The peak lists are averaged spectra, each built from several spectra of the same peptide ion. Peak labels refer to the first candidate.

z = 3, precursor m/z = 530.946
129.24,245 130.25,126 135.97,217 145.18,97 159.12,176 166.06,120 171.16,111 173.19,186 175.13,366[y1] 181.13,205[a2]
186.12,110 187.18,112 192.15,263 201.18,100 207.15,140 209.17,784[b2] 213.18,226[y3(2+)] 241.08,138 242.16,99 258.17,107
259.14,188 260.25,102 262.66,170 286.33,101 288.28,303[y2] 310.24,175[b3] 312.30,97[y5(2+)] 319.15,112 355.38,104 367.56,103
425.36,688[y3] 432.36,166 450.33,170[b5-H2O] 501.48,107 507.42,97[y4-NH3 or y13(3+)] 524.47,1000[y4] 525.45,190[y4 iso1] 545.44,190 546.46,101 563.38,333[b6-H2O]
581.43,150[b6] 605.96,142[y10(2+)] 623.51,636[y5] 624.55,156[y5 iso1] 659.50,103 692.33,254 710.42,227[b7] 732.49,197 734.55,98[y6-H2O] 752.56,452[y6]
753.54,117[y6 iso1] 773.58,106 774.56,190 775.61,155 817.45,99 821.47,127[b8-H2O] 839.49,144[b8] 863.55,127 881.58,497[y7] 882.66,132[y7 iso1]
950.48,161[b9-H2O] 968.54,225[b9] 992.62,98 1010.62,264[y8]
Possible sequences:
1. AHTASLEEEVVHLR (confidence 0.99)
Formula: C68H111N21O23
Explained intensity: 61%
Order taken from the database: A1-H2, S5-L6

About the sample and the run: The sample derives from Zea mays. Fragmented using HCD. Fragment m/z values are accurate only to about 0.5.